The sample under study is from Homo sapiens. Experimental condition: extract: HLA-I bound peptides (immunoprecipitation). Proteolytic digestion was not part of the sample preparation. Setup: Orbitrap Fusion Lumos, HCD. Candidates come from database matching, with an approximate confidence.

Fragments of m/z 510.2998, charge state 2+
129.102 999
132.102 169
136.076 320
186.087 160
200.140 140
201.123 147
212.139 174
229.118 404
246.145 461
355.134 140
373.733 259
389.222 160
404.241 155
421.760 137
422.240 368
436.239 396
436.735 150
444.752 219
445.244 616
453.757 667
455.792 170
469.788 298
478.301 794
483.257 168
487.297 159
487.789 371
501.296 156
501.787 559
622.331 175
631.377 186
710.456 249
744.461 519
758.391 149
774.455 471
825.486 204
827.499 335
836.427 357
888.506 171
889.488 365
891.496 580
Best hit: KM(ox)LKSGLNI
Reliability: very high, 99%
Alternative assignments: -
Chemical formula: C44H82N12O13S
Calculated monoisotopic mass: 1018.5845 Da
Error: +0.5 ppm
Intensity explained: 46%
Bonds covered: 5 of 8
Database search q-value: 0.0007
Protein match: Lanosterol 14-alpha demethylase (CYP51A1, Q16850)
Residues: 163-171
Organism: Homo sapiens
Order not shown by the fragments: K4-L7
Identified fragments: 132.102 (y1) | 212.139 (b2-CH4SO) | 229.118 (y2-NH3) | 246.145 (y2) | 389.222 (b3) | 436.239 (b8-NH3++) | 444.752 (b8++) | 478.301 (precursor-CH4SO++) | 501.296 (precursor-H2O++) | 501.787 (precursor-NH3++) | 631.377 (y6) | 710.456 (b7-CH4SO) | 744.461 (y7) | 774.455 (b7) | 827.499 (y8-CH4SO) | 891.496 (y8)